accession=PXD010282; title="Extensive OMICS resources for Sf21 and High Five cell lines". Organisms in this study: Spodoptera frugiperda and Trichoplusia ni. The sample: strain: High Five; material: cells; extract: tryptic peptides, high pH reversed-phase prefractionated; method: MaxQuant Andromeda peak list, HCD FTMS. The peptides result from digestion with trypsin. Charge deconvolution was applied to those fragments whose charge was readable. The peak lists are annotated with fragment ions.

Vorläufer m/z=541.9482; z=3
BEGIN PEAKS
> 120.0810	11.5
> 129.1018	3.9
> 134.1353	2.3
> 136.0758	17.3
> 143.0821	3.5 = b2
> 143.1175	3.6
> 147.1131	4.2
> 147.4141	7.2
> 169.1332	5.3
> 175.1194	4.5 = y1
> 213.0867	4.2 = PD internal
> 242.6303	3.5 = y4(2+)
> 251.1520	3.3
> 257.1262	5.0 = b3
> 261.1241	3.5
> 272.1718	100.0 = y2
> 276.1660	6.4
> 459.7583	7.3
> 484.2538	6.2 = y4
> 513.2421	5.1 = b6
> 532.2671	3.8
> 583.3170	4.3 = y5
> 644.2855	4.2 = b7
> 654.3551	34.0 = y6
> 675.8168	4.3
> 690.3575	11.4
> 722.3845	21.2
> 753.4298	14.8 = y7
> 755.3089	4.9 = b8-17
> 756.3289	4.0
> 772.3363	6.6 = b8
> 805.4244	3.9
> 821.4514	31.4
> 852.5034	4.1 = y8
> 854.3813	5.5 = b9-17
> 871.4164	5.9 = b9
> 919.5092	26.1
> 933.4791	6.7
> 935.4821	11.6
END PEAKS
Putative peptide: AANAANMQVVAVPDPR [near certain, 99%]
Formula: C68H114N22O22S; Monoisotopic mass: 1622.8199 Da; Share of listed intensity explained: 52%; Backbone bonds with an ion: 11 of 15; Residues the ladder does not order: A4-N6, P13-D14